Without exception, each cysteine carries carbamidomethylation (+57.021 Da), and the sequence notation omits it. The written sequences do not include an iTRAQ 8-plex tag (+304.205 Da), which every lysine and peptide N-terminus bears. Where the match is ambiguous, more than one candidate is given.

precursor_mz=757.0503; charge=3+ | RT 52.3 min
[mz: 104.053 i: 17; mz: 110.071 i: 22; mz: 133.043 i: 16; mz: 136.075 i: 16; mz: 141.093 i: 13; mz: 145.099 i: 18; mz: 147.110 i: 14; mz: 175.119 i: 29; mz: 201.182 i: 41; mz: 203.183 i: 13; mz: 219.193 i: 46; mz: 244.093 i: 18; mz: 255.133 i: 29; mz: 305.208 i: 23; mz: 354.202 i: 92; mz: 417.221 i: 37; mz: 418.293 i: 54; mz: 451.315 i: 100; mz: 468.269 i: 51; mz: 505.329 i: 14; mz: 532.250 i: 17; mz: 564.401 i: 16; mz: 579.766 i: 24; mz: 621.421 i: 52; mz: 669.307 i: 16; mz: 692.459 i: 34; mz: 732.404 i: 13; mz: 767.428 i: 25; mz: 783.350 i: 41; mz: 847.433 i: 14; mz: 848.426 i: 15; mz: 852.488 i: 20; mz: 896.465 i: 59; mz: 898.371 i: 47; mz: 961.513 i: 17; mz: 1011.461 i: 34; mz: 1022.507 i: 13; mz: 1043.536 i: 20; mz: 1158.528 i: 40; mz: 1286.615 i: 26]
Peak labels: 175.119 is y1 +R | 417.221 is y3 +NQ | 532.250 is y4 +D | 669.307 is y5 +H | 783.350 is y6 +N | 898.371 is y7 +D | 1011.461 is y8 +I | 1158.528 is y9 +F | 579.766 is y9^2 | 110.071 is immonium H
Proposed sequence: DRHDALVFIDNHDNQR
Probability correct: 0.99
Runners-up: n/a
Calculated monoisotopic mass: 2268.1302 Da
Precursor error: -0.5 ppm
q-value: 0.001
Cleavage: one end was not made by the enzyme
Residues whose order the peaks leave open: D1-V7, N14-Q15

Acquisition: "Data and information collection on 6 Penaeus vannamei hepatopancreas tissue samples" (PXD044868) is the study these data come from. This one is from Penaeus vannamei. Experimental condition: material: hepatopancreas; treatment: white spot syndrome virus infection; time: 12 h post infection. Peptides were produced with trypsin as the protease. Instrument used: Q Exactive HF.